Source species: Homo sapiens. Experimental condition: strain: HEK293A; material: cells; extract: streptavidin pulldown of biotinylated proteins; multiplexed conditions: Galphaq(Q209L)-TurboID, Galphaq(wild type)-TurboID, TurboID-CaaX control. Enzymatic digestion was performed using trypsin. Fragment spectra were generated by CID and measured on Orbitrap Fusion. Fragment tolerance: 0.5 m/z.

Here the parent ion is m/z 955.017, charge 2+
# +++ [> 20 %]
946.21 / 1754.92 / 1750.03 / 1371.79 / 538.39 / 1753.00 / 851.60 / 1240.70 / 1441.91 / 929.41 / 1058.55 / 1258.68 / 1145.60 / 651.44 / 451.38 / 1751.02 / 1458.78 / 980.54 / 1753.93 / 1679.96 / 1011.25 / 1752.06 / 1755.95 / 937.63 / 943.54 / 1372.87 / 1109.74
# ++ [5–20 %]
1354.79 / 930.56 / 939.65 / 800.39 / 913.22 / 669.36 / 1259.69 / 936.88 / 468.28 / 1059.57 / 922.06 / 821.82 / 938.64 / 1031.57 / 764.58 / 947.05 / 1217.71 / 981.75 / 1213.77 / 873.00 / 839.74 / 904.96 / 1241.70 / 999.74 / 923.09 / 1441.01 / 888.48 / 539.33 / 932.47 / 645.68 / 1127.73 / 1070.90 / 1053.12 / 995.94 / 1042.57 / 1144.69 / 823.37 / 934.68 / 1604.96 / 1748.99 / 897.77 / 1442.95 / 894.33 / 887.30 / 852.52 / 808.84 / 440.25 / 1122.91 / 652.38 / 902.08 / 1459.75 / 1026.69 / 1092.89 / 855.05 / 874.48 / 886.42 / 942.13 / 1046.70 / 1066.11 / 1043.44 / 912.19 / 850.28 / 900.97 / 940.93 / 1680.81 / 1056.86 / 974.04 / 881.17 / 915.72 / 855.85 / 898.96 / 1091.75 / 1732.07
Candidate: [TMTpro]-YSNMEESLLSK[TMTpro] - confident
Modified residues: a TMTpro tag on the N-terminus and a TMTpro tag on K11 | Chemical formula: C71[13C]14H139N15[15N]4O27S | Monoisotopic mass: 1908.0160 Da | Cleavages seen: 10 of 10 | Species: Homo sapiens | Order not shown by the fragments: none
Explained peaks: 451.38 -> y1; 538.39 -> y2; 764.58 -> y4; 851.60 -> y5; 980.54 -> y6; 1109.74 -> y7; 1240.70 -> y8; 1354.79 -> y9; 1441.91 -> y10; 468.28 -> b1; 669.36 -> b3; 800.39 -> b4; 929.41 -> b5; 1058.55 -> b6; 1145.60 -> b7; 1258.68 -> b8; 1371.79 -> b9; 1458.78 -> b10; 1091.75 -> y7-18; 440.25 -> a1; 651.44 -> y3 or b3-18; 946.21 -> p-18(2+); 539.33 -> y2+i; 852.52 -> y5+i; 930.56 -> b5+i; 1059.57 -> b6+i; 1241.70 -> y8+i; 1259.69 -> b8+i; 1372.87 -> b9+i; 1442.95 -> y10+i; 1459.75 -> b10+i